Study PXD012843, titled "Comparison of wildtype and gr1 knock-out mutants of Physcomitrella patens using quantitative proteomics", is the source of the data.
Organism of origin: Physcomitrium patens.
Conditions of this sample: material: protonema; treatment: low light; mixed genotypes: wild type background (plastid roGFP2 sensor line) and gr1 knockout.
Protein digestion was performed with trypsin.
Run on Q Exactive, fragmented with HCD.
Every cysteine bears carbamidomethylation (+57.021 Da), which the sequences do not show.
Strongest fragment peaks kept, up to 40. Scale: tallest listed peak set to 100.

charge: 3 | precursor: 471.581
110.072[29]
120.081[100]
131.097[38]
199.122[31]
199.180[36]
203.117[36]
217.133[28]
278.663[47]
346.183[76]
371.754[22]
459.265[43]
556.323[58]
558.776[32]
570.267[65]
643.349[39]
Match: HVDFALSSPLGGGR
Confidence: 0.90
Mods: none
Molecular formula: C62H97N19O19
Calculated monoisotopic mass: 1411.7208 Da
Share of listed intensity explained: 67%
Bonds covered: 5 of 13
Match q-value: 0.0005
Observed mass: 1411.721 Da
Stretches of unproven order: H1-A5, L6-S7, G11-R14
Annotated peaks: immonium F 120.081 | y_4 346.183 | b_5 570.267 | y_6 556.323 | y_6^2+ 278.663 | y_5 459.265 | y_7 643.349 | immonium H 110.072